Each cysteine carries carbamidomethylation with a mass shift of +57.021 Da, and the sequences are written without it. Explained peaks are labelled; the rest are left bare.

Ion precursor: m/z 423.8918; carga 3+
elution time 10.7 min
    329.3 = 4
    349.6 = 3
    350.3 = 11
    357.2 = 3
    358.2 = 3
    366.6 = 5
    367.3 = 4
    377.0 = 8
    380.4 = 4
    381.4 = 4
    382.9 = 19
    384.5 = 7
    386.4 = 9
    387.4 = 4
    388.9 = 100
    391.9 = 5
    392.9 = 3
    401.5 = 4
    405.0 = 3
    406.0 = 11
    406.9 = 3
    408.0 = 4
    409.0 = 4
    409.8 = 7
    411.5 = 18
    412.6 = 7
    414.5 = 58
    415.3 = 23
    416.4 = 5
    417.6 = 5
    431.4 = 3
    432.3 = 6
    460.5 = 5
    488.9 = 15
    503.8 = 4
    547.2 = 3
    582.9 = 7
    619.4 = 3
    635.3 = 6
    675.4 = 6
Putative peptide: unassigned
Measured neutral mass: 1268.654 Da

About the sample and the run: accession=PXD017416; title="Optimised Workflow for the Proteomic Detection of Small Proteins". The sample under study is from Bacillus subtilis subsp. subtilis str. 168. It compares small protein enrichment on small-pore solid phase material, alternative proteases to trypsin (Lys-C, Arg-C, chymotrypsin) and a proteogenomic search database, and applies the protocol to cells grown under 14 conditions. The sample: strain: 168 trp+; material: cells (intracellular proteins); extract: Lys-C digest; method: LTQ Orbitrap Elite, CID. Enzymatic digestion was performed using trypsin. Ions fragmented via CID. Fragments were measured at unit resolution, so match them within 0.5 m/z.